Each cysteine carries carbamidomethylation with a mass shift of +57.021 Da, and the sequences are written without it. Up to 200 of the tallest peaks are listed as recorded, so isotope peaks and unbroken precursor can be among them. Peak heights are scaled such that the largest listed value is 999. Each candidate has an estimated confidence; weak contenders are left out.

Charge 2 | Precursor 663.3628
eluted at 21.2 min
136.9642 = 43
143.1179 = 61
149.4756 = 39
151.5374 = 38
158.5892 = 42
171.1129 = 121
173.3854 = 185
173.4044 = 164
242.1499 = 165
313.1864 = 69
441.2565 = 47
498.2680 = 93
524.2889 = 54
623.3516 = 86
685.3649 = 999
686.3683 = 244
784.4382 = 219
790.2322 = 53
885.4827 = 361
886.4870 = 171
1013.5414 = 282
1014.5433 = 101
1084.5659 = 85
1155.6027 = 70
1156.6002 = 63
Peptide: AVAAQTVPNPTTR [very high]
Mods: none | Explained intensity: 84% | Bond coverage: 6 of 12 | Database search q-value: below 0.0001 | Precursor neutral mass: 1324.711 Da
Peaks accounted for:
- 685.36: y6
- 784.44: y7
- 885.48: y8
- 1013.54: y9
- 1084.57: y10
- 1155.60: y11
- 171.11: b2
- 242.15: b3
- 313.19: b4
- 498.27: y9-H2O++
- 524.29: b6-H2O
- 623.35: b7-H2O
- 143.12: a2
- 686.37: y6 isotope
- 886.49: y8 isotope
- 1014.54: y9 isotope
- 1156.60: y11 isotope

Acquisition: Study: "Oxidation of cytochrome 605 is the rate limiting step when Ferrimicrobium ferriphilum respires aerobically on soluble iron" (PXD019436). In terms of species, the sample is from Ferrimicrobium acidiphilum DSM 19497. Experimental condition: run type: fraction series; strain: DSM 19497; material: cells; fraction: basic reverse phase fraction 01. Enzyme: trypsin. MS instrument: Orbitrap Fusion | fragmentation: HCD.